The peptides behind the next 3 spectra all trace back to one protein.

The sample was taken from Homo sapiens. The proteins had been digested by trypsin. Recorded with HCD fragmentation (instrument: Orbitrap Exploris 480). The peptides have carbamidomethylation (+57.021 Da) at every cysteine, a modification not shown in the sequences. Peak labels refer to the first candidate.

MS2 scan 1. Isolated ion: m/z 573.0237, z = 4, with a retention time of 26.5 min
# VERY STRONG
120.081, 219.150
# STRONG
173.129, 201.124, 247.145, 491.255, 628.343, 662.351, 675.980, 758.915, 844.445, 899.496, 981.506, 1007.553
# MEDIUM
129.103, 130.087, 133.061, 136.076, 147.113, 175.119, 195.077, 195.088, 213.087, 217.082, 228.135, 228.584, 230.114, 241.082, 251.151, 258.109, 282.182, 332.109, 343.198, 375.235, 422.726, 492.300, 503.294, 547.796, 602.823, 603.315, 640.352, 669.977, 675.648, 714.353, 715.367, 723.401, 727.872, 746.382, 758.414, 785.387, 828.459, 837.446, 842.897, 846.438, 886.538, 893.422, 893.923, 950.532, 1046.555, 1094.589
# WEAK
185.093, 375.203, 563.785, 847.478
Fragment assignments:
m/z 175.119: y1 +R
m/z 375.235: y3 +SL
m/z 503.294: y4 +Q
m/z 640.352: y5 +H
m/z 844.445: y7 +GF
m/z 422.726: y7++
m/z 981.506: y8 +H
m/z 491.255: y8++
m/z 1094.589: y9 +L
m/z 547.796: y9++
m/z 662.351: y11++ +TQ
m/z 727.872: y12++ +M
m/z 785.387: y13++ +D
m/z 842.897: y14++ +D
m/z 893.422: y15++ +T
m/z 247.145: b2 +FV
m/z 375.203: b3 +Q
m/z 602.823: y10-H2O++
m/z 603.315: y10-NH3++
m/z 219.150: a2
m/z 173.129: int. SL-CO
m/z 195.088: int. HG
m/z 201.124: int. SL
m/z 217.082: int. TD
m/z 228.135: int. VQ
m/z 230.114: int. TQ
m/z 251.151: int. LH
m/z 258.109: int. QE
m/z 332.109: int. TDD
m/z 343.198: int. TQL
m/z 120.081: immonium F
m/z 893.923: y15++ iso1
Best hit: FVQETDDMTQLHGFHQSLR
Reliability: 99%
Also possible: nothing close

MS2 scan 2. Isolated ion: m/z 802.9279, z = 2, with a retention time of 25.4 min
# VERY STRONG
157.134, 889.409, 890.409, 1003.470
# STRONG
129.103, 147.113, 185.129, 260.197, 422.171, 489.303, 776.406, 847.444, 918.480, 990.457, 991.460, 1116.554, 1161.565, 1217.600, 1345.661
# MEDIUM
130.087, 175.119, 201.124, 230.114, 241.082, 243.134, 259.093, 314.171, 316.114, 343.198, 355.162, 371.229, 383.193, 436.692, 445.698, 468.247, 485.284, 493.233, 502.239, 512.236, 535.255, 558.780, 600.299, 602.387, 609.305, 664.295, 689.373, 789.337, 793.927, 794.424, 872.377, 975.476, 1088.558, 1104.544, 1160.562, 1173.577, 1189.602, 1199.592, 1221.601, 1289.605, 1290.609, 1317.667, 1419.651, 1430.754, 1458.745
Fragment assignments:
m/z 147.113: y1 +K
m/z 260.197: y2 +L
m/z 489.303: y4 +TQ
m/z 602.387: y5 +I
m/z 789.337: b7
m/z 445.698: b8++ +T
m/z 1003.470: b9 +I
m/z 502.239: b9++
m/z 1116.554: b10 +I
m/z 558.780: b10++
m/z 1217.600: b11 +T
m/z 609.305: b11++
m/z 1345.661: b12 +Q
m/z 1458.745: b13 +L
m/z 129.103: y1-H2O
m/z 130.087: y1-NH3
m/z 371.229: y3-NH3
m/z 872.377: b8-H2O
m/z 436.692: b8-H2O++
m/z 493.233: b9-H2O++
m/z 1199.592: b11-H2O
m/z 600.299: b11-H2O++
m/z 975.476: a9
m/z 1088.558: a10
m/z 1189.602: a11
m/z 1317.667: a12
m/z 1430.754: a13
m/z 793.927: parent-H2O++
m/z 343.198: int. ITQ
m/z 794.424: parent-H2O++ iso1
Best hit: SRDEETATIITQLK
Reliability: 99%
Also possible: nothing close
Probably co-isolated: ALEEGLTPQEICDK/2 at m/z 801.89, with b2 185.129, b3 314.171, y3 422.171, y4 535.255, y5 664.295, y7 889.409, y8 990.457, y10 1160.562, y11 1289.605

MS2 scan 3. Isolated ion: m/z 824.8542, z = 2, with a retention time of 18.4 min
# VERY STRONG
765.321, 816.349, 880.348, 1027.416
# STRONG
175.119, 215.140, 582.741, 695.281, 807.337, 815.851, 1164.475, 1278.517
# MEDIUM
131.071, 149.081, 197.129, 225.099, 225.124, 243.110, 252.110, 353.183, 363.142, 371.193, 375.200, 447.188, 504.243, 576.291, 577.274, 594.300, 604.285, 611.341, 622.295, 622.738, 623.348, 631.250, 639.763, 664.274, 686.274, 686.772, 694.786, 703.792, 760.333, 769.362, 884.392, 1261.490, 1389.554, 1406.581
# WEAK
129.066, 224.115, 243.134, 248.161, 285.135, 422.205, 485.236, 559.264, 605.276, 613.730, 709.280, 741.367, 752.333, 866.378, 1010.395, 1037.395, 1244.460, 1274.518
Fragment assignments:
m/z 175.119: y1 +R
m/z 375.200: y3 +AE
m/z 504.243: y4 +E
m/z 664.274: y5 +C
m/z 765.321: y6 +T
m/z 880.348: y7 +D
m/z 1027.416: y8 +F
m/z 1164.475: y9 +H
m/z 582.741: y9++
m/z 1278.517: y10 +N
m/z 639.763: y10++
m/z 1406.581: y11 +Q
m/z 703.792: y11++
m/z 760.333: y12++ +I
m/z 243.134: b2 +EI
m/z 371.193: b3 +Q
m/z 485.236: b4 +N
m/z 622.295: b5 +H
m/z 769.362: b6 +F
m/z 884.392: b7 +D
m/z 1274.518: b10 +TCE
m/z 1010.395: y8-NH3
m/z 1261.490: y10-NH3
m/z 631.250: y10-NH3++
m/z 1389.554: y11-NH3
m/z 694.786: y11-H2O++
m/z 695.281: y11-NH3++
m/z 225.124: b2-H2O
m/z 353.183: b3-H2O
m/z 604.285: b5-H2O
m/z 752.333: b6-NH3
m/z 866.378: b7-H2O
m/z 215.140: a2
m/z 594.300: a5
m/z 741.367: a6
m/z 815.851: parent-H2O++
m/z 816.349: parent-NH3++
m/z 224.115: int. NH-CO
m/z 243.110: int. QN
m/z 252.110: int. NH
m/z 285.135: int. HF
Best hit: EIQNHFDTCEAER
Reliability: 99%
Also possible: nothing close

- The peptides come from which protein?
  Centrosomal protein of 128 kDa (CEP128, Q6ZU80).

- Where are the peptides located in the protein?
  FVQETDDMTQLHGFHQSLR (151-169), EIQNHFDTCEAER (425-437), SRDEETATIITQLK (674-687).

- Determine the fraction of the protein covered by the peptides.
  That is 46 of 1094 residues, so 4%.